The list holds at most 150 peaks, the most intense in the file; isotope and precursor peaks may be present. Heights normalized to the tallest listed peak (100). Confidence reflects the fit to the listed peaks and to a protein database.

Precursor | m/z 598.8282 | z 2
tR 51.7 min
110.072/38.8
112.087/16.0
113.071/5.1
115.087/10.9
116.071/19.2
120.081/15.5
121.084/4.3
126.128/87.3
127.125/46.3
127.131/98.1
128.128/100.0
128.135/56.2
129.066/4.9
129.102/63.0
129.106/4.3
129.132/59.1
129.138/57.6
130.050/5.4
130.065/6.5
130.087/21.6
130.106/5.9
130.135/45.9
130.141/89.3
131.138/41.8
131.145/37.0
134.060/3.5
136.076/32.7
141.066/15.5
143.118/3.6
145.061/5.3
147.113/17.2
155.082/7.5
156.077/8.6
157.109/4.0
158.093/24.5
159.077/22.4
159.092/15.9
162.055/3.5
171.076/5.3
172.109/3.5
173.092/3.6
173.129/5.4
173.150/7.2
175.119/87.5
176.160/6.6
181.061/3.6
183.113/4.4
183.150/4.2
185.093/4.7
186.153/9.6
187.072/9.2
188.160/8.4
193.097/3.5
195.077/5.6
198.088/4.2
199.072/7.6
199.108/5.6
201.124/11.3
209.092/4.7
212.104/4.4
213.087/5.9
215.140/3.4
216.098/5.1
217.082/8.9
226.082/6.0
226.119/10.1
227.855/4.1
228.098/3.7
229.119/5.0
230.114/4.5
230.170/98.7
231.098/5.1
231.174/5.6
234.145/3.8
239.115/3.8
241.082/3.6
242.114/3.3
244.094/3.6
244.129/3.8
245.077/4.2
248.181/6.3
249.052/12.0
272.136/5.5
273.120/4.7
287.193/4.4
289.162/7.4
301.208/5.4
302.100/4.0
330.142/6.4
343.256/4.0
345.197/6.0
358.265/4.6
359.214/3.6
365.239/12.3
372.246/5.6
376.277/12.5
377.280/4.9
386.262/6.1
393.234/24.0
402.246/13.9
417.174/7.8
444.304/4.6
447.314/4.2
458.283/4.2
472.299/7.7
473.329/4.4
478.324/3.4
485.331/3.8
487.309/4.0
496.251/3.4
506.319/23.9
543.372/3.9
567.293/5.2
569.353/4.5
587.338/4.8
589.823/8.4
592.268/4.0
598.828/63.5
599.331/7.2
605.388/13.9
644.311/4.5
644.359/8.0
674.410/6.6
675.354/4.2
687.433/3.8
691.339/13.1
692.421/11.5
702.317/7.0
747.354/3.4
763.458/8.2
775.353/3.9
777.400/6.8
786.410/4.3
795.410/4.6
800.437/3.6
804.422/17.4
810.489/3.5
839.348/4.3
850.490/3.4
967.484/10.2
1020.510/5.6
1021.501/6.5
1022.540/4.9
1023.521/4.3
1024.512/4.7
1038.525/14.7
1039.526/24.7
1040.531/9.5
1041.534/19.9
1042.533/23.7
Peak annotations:
175.119,y1
592.268,y6
691.339,y7
804.422,y8
393.234,b1
506.319,b2
605.388,b3
692.421,b4
763.458,b5
850.490,b6
1022.540,b8
157.109,y1-H2O
158.093,y1-NH3
272.136,y2-H2O
273.120,y2-NH3
330.142,y3-NH3
417.174,y4-NH3
209.092,y4-NH3++
786.410,y8-H2O
674.410,b4-H2O
365.239,a1
478.324,a2
589.823,parent-H2O++
598.828,parent++
198.088,internal ASG-H2O
216.098,internal ASG
112.087,immonium R-NH3
136.076,immonium Y
230.170,intact tag
126.128,reporter
127.125,reporter
127.131,reporter
128.128,reporter
128.135,reporter
129.132,reporter
129.138,reporter
130.135,reporter
130.141,reporter
131.138,reporter
131.145,reporter
231.174,intact tag iso1
599.331,parent++ iso1
Best hit: (+229.16)-YIVSASGDR
Assignment confidence: confident, 99%
Modifications: a TMT 6/10/11-plex tag on the N-terminus
Elemental formula: C49[13C]4H86N13[15N]O17
Precursor mass error: +1.5 ppm
Bonds covered: 7 of 8
Source protein: Supernumerary limbs, isoform B (slmb, A0A0B4KHK1)
Residues: 345-353
Organism: Drosophila melanogaster
Measured neutral mass: 1195.642 Da
Order not fixed by the main ion series: G7-D8

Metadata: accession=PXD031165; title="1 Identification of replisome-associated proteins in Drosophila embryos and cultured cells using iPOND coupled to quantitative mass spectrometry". Material from Drosophila melanogaster was analysed. Recorded for this sample: extract: iPOND streptavidin pull-down of EdU-labelled nascent chromatin; multiplexed conditions: EdU pulse and thymidine chase replicates. The enzyme used for digestion was trypsin. Fragmented using HCD.